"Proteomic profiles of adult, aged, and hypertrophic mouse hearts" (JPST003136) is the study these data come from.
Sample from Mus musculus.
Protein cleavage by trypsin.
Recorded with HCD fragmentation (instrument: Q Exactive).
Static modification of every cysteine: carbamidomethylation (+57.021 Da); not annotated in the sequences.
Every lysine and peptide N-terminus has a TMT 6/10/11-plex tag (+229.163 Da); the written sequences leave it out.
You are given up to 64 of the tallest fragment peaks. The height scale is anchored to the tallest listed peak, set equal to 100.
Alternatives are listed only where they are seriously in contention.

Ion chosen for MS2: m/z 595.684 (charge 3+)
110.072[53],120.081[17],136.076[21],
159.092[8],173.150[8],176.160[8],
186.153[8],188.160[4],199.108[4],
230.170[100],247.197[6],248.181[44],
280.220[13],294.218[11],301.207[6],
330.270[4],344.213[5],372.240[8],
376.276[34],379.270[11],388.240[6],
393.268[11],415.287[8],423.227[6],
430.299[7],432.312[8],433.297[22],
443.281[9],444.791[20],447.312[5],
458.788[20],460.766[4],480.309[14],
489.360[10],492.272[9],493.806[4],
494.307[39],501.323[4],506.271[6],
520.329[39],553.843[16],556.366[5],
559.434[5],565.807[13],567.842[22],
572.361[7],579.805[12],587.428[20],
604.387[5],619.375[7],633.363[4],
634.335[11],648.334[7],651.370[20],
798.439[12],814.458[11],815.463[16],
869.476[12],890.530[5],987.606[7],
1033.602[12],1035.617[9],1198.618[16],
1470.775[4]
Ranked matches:
  KPTMAFMSGK - 99%
Molecular formula: C72[13C]12H140N15[15N]3O19S2
Matched intensity: 47%
Bonds covered: 8 of 9
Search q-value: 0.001
Neutral mass: 1784.030 Da
Stretches of unproven order: P2-T3
Peak labels:
immonium F	120.081
whole tag	230.170
b1^2	294.218
y1	376.276
b3^2	393.268
y2-H2O	415.287
y2	433.297
b4^2	458.788
b5^2	494.307
y3	520.329
a1	559.434
b6^2	567.842
b1	587.428
b7^2	633.363
y4	651.370
y5	798.439
y6	869.476
b5	987.606
y9	1198.618